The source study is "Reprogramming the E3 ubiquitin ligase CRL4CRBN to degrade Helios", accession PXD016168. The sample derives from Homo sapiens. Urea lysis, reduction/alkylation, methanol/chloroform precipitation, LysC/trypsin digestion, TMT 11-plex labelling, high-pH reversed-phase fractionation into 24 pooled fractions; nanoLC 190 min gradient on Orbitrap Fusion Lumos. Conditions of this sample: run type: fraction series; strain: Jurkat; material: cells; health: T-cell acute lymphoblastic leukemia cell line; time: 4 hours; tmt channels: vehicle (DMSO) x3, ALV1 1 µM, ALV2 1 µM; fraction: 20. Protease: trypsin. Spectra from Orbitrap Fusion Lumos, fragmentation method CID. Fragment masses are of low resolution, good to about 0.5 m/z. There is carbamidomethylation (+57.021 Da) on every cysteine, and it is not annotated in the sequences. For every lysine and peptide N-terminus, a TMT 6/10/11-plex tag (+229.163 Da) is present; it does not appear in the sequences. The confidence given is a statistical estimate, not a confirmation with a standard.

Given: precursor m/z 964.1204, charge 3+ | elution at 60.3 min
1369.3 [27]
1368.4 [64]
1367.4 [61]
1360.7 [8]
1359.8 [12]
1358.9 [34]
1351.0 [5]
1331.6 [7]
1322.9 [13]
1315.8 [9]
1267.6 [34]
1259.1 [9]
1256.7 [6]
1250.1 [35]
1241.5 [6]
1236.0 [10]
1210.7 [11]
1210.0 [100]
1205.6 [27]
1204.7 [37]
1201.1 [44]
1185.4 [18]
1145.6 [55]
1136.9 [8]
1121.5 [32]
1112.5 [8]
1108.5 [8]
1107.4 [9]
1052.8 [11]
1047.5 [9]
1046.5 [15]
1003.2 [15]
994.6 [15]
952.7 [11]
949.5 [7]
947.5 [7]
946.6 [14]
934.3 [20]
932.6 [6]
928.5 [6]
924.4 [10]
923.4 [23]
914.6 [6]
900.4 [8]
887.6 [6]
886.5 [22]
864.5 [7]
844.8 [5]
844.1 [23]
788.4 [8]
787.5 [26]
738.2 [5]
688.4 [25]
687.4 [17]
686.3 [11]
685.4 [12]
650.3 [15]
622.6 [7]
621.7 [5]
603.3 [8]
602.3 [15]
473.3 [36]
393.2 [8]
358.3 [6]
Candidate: QDEGQVCPLCNRPLAGSEQEMSR, 99%
Modifications: only the fixed ones
Formula: C113[13C]4H193N36[15N]O42S3
Calculated monoisotopic mass: 2889.3371 Da
Error: +0.8 ppm
Intensity explained: 43%
Bond coverage: 13 of 22
Protein match: Isoform 2 of E3 ubiquitin-protein ligase RNF220 (RNF220, Q5VTB9-3)
Taxon: Homo sapiens
Peak identities: 1210.0 y21++; 1204.7 y11; 473.3 b2; 1358.9 b22++; 1205.6 y11 isotope; 787.5 b5; 923.4 y8; 844.1 b12++; 886.5 b6; 1185.4 b19++; 602.3 b3; 650.3 y5; 1046.5 b7; 1003.2 y17++; 994.6 y9 or y17-NH3++; 1052.8 y18++; 924.4 y8 isotope; 1047.5 b7 isotope; 788.4 b5 isotope; 393.2 y3; 603.3 b3 isotope; 1256.7 b9; 887.6 b6 isotope; 358.3 b1